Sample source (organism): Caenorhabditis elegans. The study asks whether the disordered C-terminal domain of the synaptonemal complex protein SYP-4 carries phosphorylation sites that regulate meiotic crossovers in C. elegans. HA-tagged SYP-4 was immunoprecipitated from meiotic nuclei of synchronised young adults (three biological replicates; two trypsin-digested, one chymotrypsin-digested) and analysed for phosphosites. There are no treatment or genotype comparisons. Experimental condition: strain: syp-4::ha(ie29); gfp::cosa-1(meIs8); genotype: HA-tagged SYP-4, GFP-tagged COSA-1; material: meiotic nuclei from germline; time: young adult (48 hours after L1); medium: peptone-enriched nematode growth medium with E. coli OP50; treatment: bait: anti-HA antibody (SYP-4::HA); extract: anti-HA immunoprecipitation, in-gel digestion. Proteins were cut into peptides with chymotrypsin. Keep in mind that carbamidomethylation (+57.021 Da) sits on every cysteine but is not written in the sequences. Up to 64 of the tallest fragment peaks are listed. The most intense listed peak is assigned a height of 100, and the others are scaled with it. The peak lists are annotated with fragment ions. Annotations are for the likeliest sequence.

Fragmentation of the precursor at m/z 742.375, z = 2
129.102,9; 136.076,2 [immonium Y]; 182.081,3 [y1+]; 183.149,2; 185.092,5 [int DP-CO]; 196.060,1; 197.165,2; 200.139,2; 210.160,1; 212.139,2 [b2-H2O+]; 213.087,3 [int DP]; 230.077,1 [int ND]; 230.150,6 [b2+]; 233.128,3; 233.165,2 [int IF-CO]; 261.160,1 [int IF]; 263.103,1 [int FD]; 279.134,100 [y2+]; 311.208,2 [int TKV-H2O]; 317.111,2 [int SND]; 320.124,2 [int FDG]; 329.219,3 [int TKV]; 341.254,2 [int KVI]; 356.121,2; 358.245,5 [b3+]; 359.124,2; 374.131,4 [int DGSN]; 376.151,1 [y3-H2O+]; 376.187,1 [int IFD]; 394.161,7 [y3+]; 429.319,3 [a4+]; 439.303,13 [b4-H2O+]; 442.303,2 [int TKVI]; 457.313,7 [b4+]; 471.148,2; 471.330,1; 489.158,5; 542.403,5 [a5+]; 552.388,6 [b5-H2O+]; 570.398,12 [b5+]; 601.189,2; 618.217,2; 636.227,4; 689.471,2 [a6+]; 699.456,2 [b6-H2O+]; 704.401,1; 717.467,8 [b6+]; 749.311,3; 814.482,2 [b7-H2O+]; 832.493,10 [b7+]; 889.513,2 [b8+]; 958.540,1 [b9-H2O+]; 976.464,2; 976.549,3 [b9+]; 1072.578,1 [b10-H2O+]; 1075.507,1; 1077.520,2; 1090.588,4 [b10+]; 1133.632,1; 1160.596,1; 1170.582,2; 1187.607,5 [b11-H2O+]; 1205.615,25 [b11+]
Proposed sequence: KTKVIFDGSNDPY, probability 99%
Explained intensity: 83%
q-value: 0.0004
Protein match: Cytotoxic granule-associated RNA binding protein tiar-1 (tiar-1, Q95QV8)
Organism: Caenorhabditis elegans
Observed mass: 1482.735 Da
Order not shown by the fragments: K1-T2